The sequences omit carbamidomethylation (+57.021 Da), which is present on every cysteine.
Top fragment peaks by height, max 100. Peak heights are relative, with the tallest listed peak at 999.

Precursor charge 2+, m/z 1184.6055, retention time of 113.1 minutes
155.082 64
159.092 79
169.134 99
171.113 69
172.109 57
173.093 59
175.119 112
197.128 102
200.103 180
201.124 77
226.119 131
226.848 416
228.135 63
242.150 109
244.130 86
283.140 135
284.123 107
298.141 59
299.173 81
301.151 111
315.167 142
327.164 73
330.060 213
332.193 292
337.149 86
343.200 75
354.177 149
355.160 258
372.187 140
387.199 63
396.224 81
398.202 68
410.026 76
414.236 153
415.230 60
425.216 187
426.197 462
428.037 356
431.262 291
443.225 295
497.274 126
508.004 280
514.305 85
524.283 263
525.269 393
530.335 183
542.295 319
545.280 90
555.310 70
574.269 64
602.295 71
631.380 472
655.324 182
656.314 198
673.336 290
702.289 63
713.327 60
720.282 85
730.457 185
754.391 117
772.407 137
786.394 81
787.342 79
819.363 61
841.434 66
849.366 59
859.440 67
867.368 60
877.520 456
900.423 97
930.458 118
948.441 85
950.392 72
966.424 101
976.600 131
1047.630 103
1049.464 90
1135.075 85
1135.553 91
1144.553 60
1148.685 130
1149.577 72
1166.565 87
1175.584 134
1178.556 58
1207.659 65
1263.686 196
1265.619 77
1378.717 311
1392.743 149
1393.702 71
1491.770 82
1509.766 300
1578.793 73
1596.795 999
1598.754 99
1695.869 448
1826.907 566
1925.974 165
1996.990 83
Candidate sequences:
1. QATAAVMVSMDDTAVFVTVVGQK 0.99
PTMs: none
Elemental formula: C102H170N26O34S2
Precursor error: +6.3 ppm
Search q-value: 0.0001
Protein: Polyribonucleotide nucleotidyltransferase (pnp, Q8X9M3)
Residues: 26-48
Organism: Escherichia coli
Stretches of unproven order: Q1-A2, G21-K23
Fragment ions:
332.193	y3
431.262	y4
530.335	y5
631.380	y6
730.457	y7
877.520	y8
976.600	y9
1047.630	y10
1148.685	y11
1263.686	y12
1378.717	y13
1509.766	y14
1596.795	y15
1695.869	y16
1826.907	y17
1925.974	y18
1996.990	y19
200.103	b2
301.151	b3
372.187	b4
443.225	b5
542.295	b6
673.336	b7
772.407	b8
859.440	b9
315.167	y3-NH3
414.236	y4-NH3
1491.770	y14-H2O
1578.793	y15-H2O
283.140	b3-H2O
284.123	b3-NH3
354.177	b4-H2O
355.160	b4-NH3
425.216	b5-H2O
426.197	b5-NH3
524.283	b6-H2O
525.269	b6-NH3
655.324	b7-H2O
656.314	b7-NH3
754.391	b8-H2O
841.434	b9-H2O
172.109	a2
415.230	a5
1175.584	precursor-H2O^2
155.082	int(AT-H2O)
171.113	int(AV)
173.093	int(AT)
201.124	int(VT)
226.119	int(ATA-H2O)
242.150	int(AAV)
244.130	int(ATA)
343.200	int(TAAV)

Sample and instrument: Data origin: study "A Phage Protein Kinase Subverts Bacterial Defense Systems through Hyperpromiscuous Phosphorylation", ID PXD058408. Sample organism: Escherichia coli. Experimental condition: material: cells. Protease for the digest: trypsin. Fragmentation was carried out by HCD.